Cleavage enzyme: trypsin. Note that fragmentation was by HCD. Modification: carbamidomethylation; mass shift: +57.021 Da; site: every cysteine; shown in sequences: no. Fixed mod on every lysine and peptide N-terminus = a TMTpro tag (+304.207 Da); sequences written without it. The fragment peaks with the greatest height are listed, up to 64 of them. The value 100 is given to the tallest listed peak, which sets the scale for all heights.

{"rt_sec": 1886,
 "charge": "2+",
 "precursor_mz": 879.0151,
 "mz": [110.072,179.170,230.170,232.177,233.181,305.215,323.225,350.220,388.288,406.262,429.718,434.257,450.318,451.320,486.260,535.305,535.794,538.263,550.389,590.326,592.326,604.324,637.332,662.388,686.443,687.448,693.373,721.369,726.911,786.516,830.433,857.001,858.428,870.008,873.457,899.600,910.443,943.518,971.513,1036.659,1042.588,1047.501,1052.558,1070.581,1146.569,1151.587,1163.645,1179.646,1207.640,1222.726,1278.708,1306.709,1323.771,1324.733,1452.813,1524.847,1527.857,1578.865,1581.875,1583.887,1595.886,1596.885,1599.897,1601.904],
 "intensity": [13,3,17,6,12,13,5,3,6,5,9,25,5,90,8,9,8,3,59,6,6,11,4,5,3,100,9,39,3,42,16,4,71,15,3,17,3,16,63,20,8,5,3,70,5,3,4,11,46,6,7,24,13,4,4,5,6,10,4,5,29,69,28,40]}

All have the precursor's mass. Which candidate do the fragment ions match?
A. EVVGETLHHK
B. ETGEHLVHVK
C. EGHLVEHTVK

Answer: B

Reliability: 99%
Fragment assignments: 110.07 = imm. H | 305.22 = tag ion | 350.22 = internal HLV | 406.26 = a1 | 429.72 = b5^2 | 434.26 = b1 | 451.32 = y1 | 486.26 = b6^2 | 535.31 = b2 | 535.79 = b7^2 | 550.39 = y2 | 592.33 = b3 | 604.32 = b8^2 | 662.39 = y9^2 | 687.45 = y3 | 693.37 = a4 | 721.37 = b4 | 786.52 = y4 | 830.43 = a5 | 858.43 = b5 | 870.01 = p-H2O^2 | 899.60 = y5 | 943.52 = a6 | 971.51 = b6 | 1036.66 = y6 | 1042.59 = a7 | 1070.58 = b7 | 1179.65 = a8 | 1207.64 = b8 | 1222.73 = y8 | 1278.71 = a9 | 1306.71 = b9 | 1323.77 = y9